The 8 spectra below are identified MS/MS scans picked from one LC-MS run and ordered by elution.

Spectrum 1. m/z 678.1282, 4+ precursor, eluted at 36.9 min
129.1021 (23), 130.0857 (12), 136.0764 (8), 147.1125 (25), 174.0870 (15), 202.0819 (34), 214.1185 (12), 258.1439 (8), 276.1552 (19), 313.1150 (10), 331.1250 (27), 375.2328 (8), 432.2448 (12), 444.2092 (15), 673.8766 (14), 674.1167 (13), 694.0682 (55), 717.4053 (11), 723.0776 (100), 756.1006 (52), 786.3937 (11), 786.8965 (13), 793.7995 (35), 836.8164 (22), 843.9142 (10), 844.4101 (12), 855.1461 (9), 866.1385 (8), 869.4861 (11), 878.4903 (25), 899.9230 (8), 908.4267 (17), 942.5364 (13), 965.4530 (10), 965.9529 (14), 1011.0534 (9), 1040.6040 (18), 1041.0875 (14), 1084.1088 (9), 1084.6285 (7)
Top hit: NSELVSPVKPERLSSGQAERVSLVK (probable, 90%)
Mods: none | Molecular formula: C116H201N35O39 | Calculated mass: 2708.4821 Da | Intensity explained: 69% | Bond coverage: 8 of 24 | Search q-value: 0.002 | Order not fixed by the main ion series: N1-S2, P7-V8, P10-V24
Peak identities:
| m/z | ion |
|---|---|
| 129.1021 | y1-18 |
| 130.0857 | y1-17 |
| 147.1125 | y1 |
| 174.0870 | a2 |
| 202.0819 | b2 |
| 313.1150 | b3-18 |
| 331.1250 | b3 |
| 444.2092 | b4 |
| 673.8766 | prec-17^4+ |
| 694.0682 | y19^3+ |
| 723.0776 | y20^3+ |
| 756.1006 | y21^3+ |
| 793.7995 | y22^3+ |
| 836.8164 | y23^3+ |
| 869.4861 | y16-18^2+ |
| 878.4903 | y16^2+ |
| 942.5364 | y17^2+ |
| 1040.6040 | y19^2+ |
| 1084.1088 | y20^2+ |

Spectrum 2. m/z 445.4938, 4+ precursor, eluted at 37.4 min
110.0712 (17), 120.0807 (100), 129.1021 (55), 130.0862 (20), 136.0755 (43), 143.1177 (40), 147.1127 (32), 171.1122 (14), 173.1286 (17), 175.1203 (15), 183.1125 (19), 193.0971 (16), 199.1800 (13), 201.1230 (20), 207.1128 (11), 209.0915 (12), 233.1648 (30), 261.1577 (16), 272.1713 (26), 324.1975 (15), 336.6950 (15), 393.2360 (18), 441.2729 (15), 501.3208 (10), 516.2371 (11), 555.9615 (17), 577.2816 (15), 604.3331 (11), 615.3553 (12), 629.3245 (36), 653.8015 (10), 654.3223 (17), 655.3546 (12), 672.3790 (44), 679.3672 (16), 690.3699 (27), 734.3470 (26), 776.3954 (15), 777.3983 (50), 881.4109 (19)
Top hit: ILREYGDFLGNTKPR (secure, 99%)
Mods: none | Molecular formula: C80H127N23O23 | Calculated mass: 1777.9475 Da | Intensity explained: 35% | Bond coverage: 7 of 14 | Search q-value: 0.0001 | Order not fixed by the main ion series: L2-F8, T12-K13
Peak identities:
| m/z | ion |
|---|---|
| 120.0807 | imm(F) |
| 136.0755 | imm(Y) |
| 175.1203 | y1 |
| 199.1800 | a2 |
| 272.1713 | y2 |
| 336.6950 | y6^2+ |
| 393.2360 | y7^2+ |
| 501.3208 | y4 |
| 555.9615 | y14^3+ |
| 615.3553 | y5 |
| 655.3546 | y6-17 |
| 672.3790 | y6 |

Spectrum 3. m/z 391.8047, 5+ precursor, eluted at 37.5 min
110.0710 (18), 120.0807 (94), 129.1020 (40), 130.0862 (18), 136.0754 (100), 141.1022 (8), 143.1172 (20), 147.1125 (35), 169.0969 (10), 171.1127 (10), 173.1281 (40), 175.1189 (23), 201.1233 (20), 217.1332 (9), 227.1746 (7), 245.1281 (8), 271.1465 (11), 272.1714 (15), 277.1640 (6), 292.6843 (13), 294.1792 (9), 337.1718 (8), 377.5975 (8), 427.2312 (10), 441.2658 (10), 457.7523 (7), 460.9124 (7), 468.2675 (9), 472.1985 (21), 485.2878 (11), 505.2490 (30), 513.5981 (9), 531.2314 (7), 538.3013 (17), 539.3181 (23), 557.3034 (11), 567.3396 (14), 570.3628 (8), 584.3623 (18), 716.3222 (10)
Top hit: APFTSATHLDHVRPMFK (probable, 90%)
Mods: none | Molecular formula: C89H135N25O23S | Calculated mass: 1953.9883 Da | Intensity explained: 40% | Bond coverage: 8 of 16 | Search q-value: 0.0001 | Order not fixed by the main ion series: F3-T4, S5-A6, H8-D10, H11-M15
Peak identities:
| m/z | ion |
|---|---|
| 110.0710 | imm(H) |
| 120.0807 | imm(F) |
| 129.1020 | y1-18 |
| 130.0862 | y1-17 |
| 141.1022 | a2 |
| 147.1125 | y1 |
| 169.0969 | b2 |
| 294.1792 | y2 |
| 377.5975 | y16^5+ |
| 427.2312 | y10^3+ |
| 457.7523 | y7^2+ |
| 460.9124 | y11^3+ |
| 505.2490 | y4-17 |
| 513.5981 | y13^3+ |

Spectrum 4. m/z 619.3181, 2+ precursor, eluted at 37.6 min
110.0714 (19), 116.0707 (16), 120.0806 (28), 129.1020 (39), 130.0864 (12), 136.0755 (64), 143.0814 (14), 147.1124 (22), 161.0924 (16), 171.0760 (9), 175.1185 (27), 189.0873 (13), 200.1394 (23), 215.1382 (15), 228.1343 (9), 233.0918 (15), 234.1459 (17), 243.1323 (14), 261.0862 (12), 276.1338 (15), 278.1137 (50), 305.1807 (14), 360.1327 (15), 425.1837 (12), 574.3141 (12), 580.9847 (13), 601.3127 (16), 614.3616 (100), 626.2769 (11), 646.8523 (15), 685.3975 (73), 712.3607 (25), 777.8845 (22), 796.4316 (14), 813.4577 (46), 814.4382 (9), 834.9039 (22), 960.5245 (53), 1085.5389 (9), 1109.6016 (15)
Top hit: YNFQAPAVTAR (secure, 99%)
Mods: none | Molecular formula: C56H84N16O16 | Calculated mass: 1236.6251 Da | Intensity explained: 52% | Bond coverage: 5 of 10 | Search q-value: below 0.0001 | Order not fixed by the main ion series: Y1-N2, P6-A10
Peak identities:
| m/z | ion |
|---|---|
| 120.0806 | imm(F) |
| 136.0755 | imm(Y) |
| 175.1185 | y1 |
| 261.0862 | b2-17 |
| 276.1338 | FQ internal |
| 278.1137 | b2 |
| 425.1837 | b3 |
| 614.3616 | y6 |
| 685.3975 | y7 |
| 796.4316 | y8-17 |
| 813.4577 | y8 |
| 960.5245 | y9 |

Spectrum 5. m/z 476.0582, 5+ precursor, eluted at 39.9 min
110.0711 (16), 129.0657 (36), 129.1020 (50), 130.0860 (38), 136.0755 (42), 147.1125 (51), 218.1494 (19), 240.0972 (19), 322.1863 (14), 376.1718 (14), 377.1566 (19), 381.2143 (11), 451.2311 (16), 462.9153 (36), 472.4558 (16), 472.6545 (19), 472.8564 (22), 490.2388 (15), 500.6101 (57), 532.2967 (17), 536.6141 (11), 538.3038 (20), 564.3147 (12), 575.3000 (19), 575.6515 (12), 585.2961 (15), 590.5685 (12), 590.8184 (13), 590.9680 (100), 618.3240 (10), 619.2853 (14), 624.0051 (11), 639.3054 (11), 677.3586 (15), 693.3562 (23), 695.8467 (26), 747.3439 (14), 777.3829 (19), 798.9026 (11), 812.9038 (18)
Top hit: QQHIEQLLAERDLERAEVAK (probable, 90%)
Mods: none | Molecular formula: C101H170N32O34 | Calculated mass: 2375.2557 Da | Intensity explained: 49% | Bond coverage: 6 of 19 | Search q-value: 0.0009 | Order not fixed by the main ion series: Q1-I4, E5-Q6, A9-V18
Peak identities:
| m/z | ion |
|---|---|
| 110.0711 | imm(H) |
| 129.1020 | y1-18 |
| 130.0860 | y1-17 |
| 147.1125 | y1 |
| 218.1494 | y2 |
| 240.0972 | b2-17 |
| 376.1718 | b3-18 |
| 377.1566 | b3-17 |
| 462.9153 | y12^3+ |
| 472.4558 | prec-18^5+ |
| 472.6545 | prec-17^5+ |
| 472.8564 | prec-17^5+ M+1 |
| 490.2388 | b4-17 |
| 500.6101 | y13^3+ |
| 538.3038 | y14^3+ |
| 619.2853 | b5-17 |
| 624.0051 | y16^3+ |
| 747.3439 | b6-17 |

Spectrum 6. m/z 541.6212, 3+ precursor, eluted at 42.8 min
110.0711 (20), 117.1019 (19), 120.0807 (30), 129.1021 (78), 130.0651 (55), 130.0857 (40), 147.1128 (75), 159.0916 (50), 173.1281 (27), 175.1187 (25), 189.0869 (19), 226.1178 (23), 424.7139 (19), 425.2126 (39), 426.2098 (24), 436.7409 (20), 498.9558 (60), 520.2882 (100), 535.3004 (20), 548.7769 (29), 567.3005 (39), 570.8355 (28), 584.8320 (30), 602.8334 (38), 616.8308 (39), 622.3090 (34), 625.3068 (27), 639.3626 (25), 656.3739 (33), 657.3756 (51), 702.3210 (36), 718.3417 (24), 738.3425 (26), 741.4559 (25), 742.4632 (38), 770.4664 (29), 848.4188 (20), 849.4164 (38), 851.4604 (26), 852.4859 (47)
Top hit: RVVM[Oxidation]RVDFNVPM[Oxidation]K (probable, 90%)
Mods: oxidation on M4 and oxidation on M12 | Molecular formula: C70H119N21O19S2 | Calculated mass: 1621.8433 Da | Intensity explained: 30% | Bond coverage: 4 of 12 | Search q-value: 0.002 | Order not fixed by the main ion series: R1-D7, F8-N9, P11-M12
Peak identities:
| m/z | ion |
|---|---|
| 120.0807 | b2-17^2+ |
| 129.1021 | y1-18 |
| 130.0857 | y1-17 |
| 147.1128 | y1 |
| 436.7409 | b7^2+ |
| 520.2882 | prec-64^3+ |
| 567.3005 | b9^2+ |
| 616.8308 | b10^2+ |

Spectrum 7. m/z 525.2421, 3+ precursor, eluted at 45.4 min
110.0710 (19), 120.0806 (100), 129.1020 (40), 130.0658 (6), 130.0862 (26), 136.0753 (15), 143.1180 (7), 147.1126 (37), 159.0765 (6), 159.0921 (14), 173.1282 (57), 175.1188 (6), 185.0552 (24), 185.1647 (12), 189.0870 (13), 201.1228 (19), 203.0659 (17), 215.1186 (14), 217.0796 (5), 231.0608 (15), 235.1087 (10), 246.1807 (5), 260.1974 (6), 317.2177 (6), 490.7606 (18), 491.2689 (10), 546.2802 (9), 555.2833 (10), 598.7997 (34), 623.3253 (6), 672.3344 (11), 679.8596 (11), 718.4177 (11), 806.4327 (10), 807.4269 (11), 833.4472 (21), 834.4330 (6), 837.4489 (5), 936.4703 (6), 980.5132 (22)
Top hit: DDFSEFDNLRTSK (secure, 99%)
Mods: none | Molecular formula: C67H100N18O26 | Calculated mass: 1572.7056 Da | Intensity explained: 61% | Bond coverage: 7 of 12 | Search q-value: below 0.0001 | Order not fixed by the main ion series: N8-S12
Peak identities:
| m/z | ion |
|---|---|
| 120.0806 | imm(F) |
| 129.1020 | y1-18 |
| 130.0862 | y1-17 |
| 147.1126 | y1 |
| 159.0921 | y3-18^2+ |
| 189.0870 | TS internal |
| 203.0659 | a2 |
| 217.0796 | SE internal |
| 231.0608 | b2 |
| 235.1087 | FS internal |
| 490.7606 | y8^2+ |
| 546.2802 | y9-18^2+ |
| 555.2833 | y9^2+ |
| 598.7997 | y10^2+ |
| 672.3344 | y11^2+ |
| 718.4177 | y6 |
| 833.4472 | y7 |
| 980.5132 | y8 |

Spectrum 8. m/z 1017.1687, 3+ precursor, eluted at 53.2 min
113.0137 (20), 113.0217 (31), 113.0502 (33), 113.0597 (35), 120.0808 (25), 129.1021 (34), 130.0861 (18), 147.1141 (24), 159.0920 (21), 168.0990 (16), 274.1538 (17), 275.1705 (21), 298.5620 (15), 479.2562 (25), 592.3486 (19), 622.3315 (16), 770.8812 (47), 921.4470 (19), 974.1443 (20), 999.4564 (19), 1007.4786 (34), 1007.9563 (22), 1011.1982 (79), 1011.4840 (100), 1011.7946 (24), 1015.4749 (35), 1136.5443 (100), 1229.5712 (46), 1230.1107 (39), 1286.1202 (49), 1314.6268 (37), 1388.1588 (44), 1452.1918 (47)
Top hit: ERTAQQQLEQRGDASTTEIEWLGFQK (probable, 90%)
Mods: none | Molecular formula: C130H205N39O46 | Calculated mass: 3048.4901 Da | Intensity explained: 61% | Bond coverage: 8 of 25 | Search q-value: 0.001 | Order not fixed by the main ion series: E1-D13, A14-E18, I19-E20
Peak identities:
| m/z | ion |
|---|---|
| 120.0808 | imm(F) |
| 129.1021 | y1-18 |
| 130.0861 | y1-17 |
| 147.1141 | y1 |
| 159.0920 | imm(W) |
| 275.1705 | y2 |
| 479.2562 | y4 |
| 592.3486 | y5 |
| 770.8812 | b13^2+ |
| 1011.4840 | prec-17^3+ |
| 1015.4749 | b18^2+ |
| 1136.5443 | b20^2+ |
| 1229.5712 | b21^2+ |
| 1286.1202 | b22^2+ |
| 1314.6268 | b23^2+ |
| 1388.1588 | b24^2+ |
| 1452.1918 | b25^2+ |

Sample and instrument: Organisms in this study: Homo sapiens and Mus musculus. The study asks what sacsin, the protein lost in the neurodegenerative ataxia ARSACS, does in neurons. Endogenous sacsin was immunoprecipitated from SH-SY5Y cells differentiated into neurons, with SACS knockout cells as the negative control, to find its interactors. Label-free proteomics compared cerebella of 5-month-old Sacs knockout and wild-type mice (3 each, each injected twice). The digest was prepared with trypsin. These are HCD spectra.